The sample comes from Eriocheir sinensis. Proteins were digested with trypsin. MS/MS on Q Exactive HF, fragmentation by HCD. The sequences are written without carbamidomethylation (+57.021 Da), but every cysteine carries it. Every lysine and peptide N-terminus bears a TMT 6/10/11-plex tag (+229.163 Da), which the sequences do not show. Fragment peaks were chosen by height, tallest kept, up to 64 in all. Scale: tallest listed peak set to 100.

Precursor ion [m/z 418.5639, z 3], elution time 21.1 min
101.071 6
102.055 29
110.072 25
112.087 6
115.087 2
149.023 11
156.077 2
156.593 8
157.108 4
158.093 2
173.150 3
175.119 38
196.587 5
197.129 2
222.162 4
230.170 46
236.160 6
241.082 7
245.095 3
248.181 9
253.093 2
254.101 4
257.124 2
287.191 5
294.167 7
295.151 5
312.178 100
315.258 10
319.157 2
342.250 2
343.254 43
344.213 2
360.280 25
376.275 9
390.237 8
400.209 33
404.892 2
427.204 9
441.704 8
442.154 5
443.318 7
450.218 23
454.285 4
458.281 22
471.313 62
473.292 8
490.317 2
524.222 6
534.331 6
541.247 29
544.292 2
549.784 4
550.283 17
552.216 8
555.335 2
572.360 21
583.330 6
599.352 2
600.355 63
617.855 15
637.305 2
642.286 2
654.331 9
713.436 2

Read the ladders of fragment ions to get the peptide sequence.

From precursor m/z 418.5639 and charge 3+, the neutral mass comes to 1252.670 Da.

The y ladder begins at 19.018 (water plus a proton) and is read from the C-terminus:
y1 175.119: +156.101 = R
y2 312.178: +137.059 = H
y3 427.204: +115.026 = D
y4 541.247: +114.043 = N
y5 654.331: +113.084 = L/I
Final y -> MH+: 599.35 = a gap, left open

b ions, from the N-terminus, starting at a proton (1.007):
b1 343.254: +342.247 = L/I with the terminal +229.16
b2 471.313: +128.059 = Q
b3 600.355: +129.042 = E
b4 713.436: +113.081 = L/I

Match = LQELNDHR, mass (calc.) = 1252.673 Da. Telling L from I takes more than these masses.

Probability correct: 0.99
Peaks accounted for: 312.178 [y(2)]; 600.355 [b(3)]; 471.313 [b(2)]; 230.170 [cleaved tag]; 343.254 [b(1)]; 175.119 [y(1)]; 102.055 [Imm-E]; 541.247 [y(4)]; 110.072 [Imm-H]; 572.360 [a(3)]; 315.258 [a(1)]; 654.331 [y(5)]; 427.204 [y(3)]; 156.593 [y(2)^2]; 443.318 [a(2)]; 294.167 [y(2)-H2O]; 112.087 [Imm-R-NH3]; 524.222 [y(4)-NH3]; 583.330 [b(3)-NH3]; 101.071 [Imm-Q]; 295.151 [y(2)-NH3]; 454.285 [b(2)-NH3]; 157.108 [y(1)-H2O]; 158.093 [y(1)-NH3]; 253.093 [internal-DH]; 637.305 [y(5)-NH3]; 319.157 [y(5)-NH3^2]; 713.436 [b(4)]